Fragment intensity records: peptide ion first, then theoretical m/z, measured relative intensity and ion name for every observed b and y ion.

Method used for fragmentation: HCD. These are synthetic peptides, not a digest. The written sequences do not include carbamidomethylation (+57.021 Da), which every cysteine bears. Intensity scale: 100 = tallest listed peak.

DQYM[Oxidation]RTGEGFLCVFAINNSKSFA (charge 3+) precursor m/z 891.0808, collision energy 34
	237.123 51% y2
	244.093 78% b2
	452.250 50% y4
	527.717 38% b9++
	539.282 51% y5
	601.251 100% b10++
	653.325 48% y6
	657.793 46% b11++
	710.293 20% b5
	737.808 46% b12++
	767.368 92% y7
	811.340 18% b6
	880.452 61% y8
	951.489 51% y9
	997.404 21% b8
	1054.426 47% b9
	1098.558 50% y10
	1201.494 55% b10
	1314.578 42% b11

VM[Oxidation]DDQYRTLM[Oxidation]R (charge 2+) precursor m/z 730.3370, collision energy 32
	175.119 79% y1
	247.111 12% b2
	322.154 5% y2
	435.238 7% y3
	477.165 7% b4
	492.258 100% y7++
	536.286 13% y4
	549.772 82% y8++
	569.763 4% b9++
	605.224 5% b5
	607.285 14% y9++
	924.388 5% b7
	1138.520 6% b9
	1285.555 5% b10

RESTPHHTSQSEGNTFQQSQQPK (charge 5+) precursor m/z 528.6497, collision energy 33
	147.113 17% y1
	244.166 31% y2
	372.224 7% y3
	373.183 14% b3
	387.851 8% b10+++
	416.862 16% b11+++
	423.204 35% b7++
	459.876 13% b12+++
	473.728 20% b8++
	474.231 35% b4
	478.883 11% b13+++
	500.283 8% y4
	516.898 71% b14+++
	517.244 83% b9++
	550.580 65% b15+++
	581.273 51% b10++
	587.315 46% y5
	624.789 28% b11++
	689.311 44% b12++
	708.342 44% b6
	715.373 52% y6
	717.821 61% b13++
	774.843 100% b14++
	825.367 26% b15++
	843.432 27% y7